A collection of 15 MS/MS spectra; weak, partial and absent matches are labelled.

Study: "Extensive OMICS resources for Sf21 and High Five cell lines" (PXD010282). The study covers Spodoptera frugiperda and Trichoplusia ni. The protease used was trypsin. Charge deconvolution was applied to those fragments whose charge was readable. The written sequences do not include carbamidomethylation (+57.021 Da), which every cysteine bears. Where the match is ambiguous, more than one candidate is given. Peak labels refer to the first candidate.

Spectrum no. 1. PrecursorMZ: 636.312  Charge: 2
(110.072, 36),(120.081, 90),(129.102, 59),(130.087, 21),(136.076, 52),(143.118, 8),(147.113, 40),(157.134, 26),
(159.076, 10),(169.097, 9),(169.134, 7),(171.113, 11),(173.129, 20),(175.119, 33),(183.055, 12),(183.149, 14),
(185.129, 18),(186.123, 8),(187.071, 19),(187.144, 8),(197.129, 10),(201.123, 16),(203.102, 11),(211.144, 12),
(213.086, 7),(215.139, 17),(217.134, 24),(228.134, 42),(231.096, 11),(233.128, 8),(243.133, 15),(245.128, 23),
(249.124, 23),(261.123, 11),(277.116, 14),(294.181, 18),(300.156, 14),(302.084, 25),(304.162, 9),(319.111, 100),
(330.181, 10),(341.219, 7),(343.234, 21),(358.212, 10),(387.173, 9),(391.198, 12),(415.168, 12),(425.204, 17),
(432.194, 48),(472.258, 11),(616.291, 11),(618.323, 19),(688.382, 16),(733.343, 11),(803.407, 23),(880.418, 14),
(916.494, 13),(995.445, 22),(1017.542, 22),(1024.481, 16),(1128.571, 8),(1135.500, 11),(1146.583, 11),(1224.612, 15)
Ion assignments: -
ID: unknown
Observed mass: 1270.609 Da

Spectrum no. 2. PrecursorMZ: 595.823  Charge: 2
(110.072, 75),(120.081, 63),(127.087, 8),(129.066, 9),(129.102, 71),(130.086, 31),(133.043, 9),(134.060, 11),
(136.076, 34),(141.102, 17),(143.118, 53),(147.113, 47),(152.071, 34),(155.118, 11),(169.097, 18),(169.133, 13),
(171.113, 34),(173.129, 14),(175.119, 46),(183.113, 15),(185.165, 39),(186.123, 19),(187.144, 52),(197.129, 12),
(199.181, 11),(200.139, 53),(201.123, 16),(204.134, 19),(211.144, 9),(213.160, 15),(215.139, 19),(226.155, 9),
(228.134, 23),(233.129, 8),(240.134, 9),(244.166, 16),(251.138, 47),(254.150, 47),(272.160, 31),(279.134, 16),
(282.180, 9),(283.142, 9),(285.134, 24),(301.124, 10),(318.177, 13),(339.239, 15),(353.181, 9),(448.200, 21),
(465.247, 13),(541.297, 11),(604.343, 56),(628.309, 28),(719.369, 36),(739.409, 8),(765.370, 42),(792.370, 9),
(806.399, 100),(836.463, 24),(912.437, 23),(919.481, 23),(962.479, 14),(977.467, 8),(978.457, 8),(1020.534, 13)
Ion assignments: -
ID: unidentified
Observed mass: 1189.631 Da

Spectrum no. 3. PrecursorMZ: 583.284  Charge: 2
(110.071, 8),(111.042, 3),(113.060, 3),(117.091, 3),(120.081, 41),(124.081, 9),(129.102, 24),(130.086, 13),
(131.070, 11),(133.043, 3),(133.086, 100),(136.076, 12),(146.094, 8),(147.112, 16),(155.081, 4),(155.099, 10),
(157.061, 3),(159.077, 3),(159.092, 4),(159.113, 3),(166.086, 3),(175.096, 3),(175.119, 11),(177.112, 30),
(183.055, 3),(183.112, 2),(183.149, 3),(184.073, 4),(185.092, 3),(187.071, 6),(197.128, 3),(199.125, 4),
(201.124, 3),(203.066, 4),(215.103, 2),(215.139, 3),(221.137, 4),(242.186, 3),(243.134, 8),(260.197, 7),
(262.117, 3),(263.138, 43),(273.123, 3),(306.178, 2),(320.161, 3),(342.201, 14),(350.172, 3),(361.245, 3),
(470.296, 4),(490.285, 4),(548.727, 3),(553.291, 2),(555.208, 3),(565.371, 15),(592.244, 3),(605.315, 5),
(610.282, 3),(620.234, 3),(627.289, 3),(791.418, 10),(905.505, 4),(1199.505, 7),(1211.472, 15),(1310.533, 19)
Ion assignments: -
ID: no reliable match
Observed mass: 1164.553 Da

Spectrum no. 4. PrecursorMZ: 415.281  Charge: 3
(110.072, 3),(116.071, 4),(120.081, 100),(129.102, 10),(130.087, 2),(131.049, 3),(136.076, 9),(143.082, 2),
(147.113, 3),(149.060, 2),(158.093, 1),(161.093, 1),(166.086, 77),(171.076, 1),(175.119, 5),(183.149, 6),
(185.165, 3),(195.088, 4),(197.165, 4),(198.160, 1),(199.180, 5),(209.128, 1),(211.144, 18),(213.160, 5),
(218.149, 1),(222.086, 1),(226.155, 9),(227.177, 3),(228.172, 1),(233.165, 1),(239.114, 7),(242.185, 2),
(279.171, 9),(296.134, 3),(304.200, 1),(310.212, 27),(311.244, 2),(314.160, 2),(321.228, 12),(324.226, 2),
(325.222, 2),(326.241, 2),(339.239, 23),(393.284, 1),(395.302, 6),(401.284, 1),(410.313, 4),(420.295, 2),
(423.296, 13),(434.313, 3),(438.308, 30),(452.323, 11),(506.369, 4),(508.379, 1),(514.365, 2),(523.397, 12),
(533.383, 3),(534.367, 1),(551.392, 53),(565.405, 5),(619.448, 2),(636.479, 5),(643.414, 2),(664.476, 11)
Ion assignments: -
ID: no reliable match
Observed mass: 1242.821 Da

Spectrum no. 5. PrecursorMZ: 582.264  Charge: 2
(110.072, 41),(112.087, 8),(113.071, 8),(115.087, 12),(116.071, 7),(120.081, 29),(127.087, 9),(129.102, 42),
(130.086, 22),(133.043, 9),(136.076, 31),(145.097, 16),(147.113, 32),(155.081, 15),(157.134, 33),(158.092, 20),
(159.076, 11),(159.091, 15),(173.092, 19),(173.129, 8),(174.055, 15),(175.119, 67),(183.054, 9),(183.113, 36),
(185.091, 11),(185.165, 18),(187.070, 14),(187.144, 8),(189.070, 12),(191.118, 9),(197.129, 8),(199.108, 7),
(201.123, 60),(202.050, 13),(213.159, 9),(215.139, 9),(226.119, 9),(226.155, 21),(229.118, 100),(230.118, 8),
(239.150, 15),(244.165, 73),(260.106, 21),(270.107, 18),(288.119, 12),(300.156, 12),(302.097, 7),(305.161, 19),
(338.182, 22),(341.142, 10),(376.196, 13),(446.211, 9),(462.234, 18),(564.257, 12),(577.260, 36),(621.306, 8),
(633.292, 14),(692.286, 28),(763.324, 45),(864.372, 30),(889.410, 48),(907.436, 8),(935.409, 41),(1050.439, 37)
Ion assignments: -
ID: unknown
Observed mass: 1162.513 Da

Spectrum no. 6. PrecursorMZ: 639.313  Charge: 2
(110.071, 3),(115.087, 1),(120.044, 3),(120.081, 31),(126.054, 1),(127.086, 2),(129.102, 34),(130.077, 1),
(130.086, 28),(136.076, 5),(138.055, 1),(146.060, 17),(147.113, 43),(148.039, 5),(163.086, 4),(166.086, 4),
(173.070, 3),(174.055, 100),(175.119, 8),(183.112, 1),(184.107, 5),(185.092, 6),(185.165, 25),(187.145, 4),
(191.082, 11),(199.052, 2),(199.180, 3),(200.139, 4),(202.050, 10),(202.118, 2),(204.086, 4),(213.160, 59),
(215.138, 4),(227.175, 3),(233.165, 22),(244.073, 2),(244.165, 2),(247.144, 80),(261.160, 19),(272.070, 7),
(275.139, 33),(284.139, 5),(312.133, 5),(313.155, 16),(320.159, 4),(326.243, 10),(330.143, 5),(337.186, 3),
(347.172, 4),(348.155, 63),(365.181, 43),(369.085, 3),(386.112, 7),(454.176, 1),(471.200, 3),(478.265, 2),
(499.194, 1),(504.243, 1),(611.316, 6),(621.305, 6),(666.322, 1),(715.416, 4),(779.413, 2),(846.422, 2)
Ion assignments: -
ID: no confident match
Observed mass: 1276.611 Da

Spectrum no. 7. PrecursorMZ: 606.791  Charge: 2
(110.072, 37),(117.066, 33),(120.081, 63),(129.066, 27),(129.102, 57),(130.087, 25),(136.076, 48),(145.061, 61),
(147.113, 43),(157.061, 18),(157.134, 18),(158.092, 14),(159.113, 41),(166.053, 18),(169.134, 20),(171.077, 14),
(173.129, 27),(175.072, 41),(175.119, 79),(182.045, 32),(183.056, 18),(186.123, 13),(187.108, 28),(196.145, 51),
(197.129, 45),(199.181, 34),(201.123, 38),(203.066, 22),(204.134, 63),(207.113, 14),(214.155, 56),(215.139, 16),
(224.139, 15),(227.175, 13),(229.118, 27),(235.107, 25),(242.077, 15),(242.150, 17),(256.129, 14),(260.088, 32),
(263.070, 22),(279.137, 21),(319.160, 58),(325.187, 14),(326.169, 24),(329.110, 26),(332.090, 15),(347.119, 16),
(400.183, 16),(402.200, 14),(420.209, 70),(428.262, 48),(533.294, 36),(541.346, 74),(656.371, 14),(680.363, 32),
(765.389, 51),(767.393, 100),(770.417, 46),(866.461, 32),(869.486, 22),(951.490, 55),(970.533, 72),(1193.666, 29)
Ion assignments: -
ID: no peptide assigned
Observed mass: 1211.567 Da

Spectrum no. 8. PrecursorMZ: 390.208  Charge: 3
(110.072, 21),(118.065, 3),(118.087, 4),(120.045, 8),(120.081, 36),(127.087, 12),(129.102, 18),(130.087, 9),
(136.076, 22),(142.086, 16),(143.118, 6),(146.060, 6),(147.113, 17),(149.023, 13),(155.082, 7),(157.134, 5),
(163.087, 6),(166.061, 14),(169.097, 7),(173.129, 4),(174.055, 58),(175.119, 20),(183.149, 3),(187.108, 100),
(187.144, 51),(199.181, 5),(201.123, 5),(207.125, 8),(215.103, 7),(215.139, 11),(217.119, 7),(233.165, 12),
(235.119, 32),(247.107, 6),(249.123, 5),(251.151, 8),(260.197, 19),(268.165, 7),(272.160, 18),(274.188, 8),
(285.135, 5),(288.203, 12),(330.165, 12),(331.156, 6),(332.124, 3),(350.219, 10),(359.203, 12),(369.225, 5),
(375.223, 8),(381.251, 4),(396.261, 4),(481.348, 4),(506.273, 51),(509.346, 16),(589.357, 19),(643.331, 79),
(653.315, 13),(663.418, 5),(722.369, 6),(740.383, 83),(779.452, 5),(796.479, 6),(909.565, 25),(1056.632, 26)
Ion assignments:
* 175.119 = y1
* 359.203 = y3
* 506.273 = y4
* 643.331 = y5
* 740.383 = y6
* 215.103 = b2
* 722.369 = y6-H2O
* 187.108 = a2
* 110.072 = imm. H
* 120.081 = imm. F
ID: DVTIPHFSPR
Confidence: high, 90%
Intensity explained: 40%; Observed mass: 1167.602 Da

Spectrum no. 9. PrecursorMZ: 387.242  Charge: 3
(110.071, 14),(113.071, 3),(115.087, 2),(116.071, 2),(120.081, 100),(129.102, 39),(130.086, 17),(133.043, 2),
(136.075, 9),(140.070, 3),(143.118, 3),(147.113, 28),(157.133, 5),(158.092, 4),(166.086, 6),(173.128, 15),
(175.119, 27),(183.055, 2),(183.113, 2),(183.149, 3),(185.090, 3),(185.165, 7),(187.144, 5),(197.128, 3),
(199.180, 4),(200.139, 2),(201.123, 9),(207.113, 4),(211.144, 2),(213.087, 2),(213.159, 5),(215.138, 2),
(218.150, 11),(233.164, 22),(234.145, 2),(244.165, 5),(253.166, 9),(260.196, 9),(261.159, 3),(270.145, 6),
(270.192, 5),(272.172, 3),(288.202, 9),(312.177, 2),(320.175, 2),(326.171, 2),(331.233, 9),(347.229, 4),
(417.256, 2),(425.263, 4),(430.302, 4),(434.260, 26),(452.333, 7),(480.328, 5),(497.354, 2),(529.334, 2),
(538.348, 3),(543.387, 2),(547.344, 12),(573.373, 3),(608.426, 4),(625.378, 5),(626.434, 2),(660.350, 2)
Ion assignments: -
ID: none found
Observed mass: 1158.704 Da

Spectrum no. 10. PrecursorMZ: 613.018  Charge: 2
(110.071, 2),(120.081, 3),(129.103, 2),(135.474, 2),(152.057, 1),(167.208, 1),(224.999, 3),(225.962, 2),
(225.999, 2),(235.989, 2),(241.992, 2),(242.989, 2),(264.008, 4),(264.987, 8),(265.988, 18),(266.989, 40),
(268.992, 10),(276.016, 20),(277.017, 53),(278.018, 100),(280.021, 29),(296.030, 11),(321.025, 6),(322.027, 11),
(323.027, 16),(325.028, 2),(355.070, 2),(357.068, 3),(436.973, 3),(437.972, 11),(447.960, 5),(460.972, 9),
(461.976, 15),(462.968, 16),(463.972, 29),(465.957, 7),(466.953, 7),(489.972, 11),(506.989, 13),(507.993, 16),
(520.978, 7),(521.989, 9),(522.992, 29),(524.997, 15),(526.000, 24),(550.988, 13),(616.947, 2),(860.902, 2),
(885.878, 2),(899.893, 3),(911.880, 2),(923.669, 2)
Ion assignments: -
ID: no peptide assigned
Observed mass: 1224.021 Da

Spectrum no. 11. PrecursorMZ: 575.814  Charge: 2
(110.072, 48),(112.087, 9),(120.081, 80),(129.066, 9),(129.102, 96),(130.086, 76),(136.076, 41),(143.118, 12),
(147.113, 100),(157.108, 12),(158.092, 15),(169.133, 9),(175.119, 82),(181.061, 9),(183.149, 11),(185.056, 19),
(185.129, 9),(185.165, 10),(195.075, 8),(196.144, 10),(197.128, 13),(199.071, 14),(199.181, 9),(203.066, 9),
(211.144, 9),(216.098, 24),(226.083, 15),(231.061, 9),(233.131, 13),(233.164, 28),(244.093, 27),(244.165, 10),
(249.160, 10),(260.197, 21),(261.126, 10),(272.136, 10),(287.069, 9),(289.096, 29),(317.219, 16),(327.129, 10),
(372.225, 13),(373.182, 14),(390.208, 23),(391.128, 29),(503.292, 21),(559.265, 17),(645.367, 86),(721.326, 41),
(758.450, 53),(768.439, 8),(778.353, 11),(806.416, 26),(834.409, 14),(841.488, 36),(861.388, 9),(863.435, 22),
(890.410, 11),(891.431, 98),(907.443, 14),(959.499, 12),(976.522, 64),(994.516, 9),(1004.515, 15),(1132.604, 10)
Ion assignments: -
ID: unassigned
Observed mass: 1149.613 Da

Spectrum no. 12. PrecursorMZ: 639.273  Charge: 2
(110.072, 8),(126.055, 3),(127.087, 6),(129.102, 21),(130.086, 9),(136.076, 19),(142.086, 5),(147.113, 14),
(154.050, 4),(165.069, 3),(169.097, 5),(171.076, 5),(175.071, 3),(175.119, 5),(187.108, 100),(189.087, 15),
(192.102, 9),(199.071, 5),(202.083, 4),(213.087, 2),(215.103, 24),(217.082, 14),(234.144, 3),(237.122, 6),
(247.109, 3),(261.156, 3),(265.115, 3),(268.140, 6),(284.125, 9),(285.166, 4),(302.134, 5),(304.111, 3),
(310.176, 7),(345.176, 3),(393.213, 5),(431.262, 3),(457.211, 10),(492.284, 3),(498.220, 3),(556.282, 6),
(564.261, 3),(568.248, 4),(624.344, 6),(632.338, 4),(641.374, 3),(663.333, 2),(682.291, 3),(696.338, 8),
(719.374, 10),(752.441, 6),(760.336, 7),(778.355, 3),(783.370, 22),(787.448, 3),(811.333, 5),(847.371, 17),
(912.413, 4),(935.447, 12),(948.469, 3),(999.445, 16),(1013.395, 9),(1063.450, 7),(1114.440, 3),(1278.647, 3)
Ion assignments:
* 147.113 = y1
* 310.176 = y2
* 457.211 = y3
* 556.282 = y4
* 760.336 = y6
* 847.371 = y7
* 1063.450 = y9
* 215.103 = b2
* 302.134 = b3
* 129.102 = y1-H2O
* 130.086 = y1-NH3
* 393.213 = y3-CH4SO
* 492.284 = y4-CH4SO
* 696.338 = y6-CH4SO
* 783.370 = y7-CH4SO
* 912.413 = y8-CH4SO
* 999.445 = y9-CH4SO
* 284.125 = b3-H2O
* 187.108 = a2
* 189.087 = int. SE-CO
* 199.071 = int. SE-H2O
* 217.082 = int. SE
* 247.109 = int. M(+15.99)V
* 136.076 = imm. Y
ID: DVSESGM(+15.99)VM(+15.99)YK
Confidence: very high, 99%
Intensity explained: 66%; Observed mass: 1276.531 Da

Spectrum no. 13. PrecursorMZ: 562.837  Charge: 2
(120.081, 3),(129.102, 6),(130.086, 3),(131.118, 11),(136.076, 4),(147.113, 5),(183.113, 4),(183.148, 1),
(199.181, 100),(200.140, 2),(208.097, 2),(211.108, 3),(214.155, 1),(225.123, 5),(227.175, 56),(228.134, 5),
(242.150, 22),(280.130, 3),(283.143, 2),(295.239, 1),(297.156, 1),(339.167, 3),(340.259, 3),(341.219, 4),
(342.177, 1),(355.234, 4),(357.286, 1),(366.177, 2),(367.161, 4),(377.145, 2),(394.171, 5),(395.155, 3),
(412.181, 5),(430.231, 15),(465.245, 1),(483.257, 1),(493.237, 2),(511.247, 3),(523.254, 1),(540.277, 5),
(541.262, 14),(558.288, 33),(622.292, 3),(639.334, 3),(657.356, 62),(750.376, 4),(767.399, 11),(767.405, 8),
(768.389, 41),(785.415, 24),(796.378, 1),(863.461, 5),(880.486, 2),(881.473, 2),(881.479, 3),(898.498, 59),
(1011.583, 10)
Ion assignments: -
ID: none found
Observed mass: 1123.659 Da

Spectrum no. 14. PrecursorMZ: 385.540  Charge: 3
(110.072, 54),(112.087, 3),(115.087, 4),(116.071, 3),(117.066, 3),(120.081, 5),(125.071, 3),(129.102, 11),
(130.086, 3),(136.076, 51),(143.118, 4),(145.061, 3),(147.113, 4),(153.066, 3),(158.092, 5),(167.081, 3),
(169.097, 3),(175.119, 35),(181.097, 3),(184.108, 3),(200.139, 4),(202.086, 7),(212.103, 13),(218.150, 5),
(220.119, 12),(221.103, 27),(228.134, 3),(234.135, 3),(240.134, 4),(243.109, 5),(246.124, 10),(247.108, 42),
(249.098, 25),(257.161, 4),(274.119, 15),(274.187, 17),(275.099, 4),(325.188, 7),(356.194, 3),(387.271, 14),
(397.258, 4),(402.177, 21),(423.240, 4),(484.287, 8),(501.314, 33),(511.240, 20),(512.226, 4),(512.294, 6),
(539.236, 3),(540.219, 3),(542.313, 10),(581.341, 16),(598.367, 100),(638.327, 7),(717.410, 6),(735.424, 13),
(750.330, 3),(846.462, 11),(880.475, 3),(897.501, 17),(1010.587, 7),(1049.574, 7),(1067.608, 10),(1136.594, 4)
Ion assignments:
* 175.119 = y1
* 274.187 = y2
* 387.271 = y3
* 501.314 = y4
* 598.367 = y5
* 735.424 = y6
* 158.092 = y1-NH3
* 257.161 = y2-NH3
* 484.287 = y4-NH3
* 581.341 = y5-NH3
* 846.462 = y7-NH3
* 274.119 = b2-H2O
* 275.099 = b2-NH3
* 402.177 = b3-H2O
* 539.236 = b4-H2O
* 540.219 = b4-NH3
* 750.330 = b6-H2O
* 184.108 = int. PN-CO
* 200.139 = int. NI-CO
* 212.103 = int. PN
* 228.134 = int. NI
* 325.188 = int. PNI
* 110.072 = imm. H
* 112.087 = imm. R-NH3
* 136.076 = imm. Y
ID: QYQHPNIVR
Confidence: very high, 99%
Intensity explained: 59%; Observed mass: 1153.598 Da

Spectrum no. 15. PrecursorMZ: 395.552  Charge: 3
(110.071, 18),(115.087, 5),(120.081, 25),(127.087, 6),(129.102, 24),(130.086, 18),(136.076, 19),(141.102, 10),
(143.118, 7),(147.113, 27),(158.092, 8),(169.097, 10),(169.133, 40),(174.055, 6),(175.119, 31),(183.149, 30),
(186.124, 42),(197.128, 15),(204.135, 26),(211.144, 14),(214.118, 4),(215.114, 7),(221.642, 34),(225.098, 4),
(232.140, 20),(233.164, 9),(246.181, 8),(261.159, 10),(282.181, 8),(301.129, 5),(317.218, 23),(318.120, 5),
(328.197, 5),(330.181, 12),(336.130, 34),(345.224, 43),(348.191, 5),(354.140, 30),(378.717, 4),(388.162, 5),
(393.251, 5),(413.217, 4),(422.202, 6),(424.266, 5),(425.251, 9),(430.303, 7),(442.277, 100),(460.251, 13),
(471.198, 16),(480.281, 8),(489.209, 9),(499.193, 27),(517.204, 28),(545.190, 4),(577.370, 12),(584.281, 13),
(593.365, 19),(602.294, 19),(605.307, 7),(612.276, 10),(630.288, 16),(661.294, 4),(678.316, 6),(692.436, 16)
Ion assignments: -
ID: none found
Observed mass: 1183.634 Da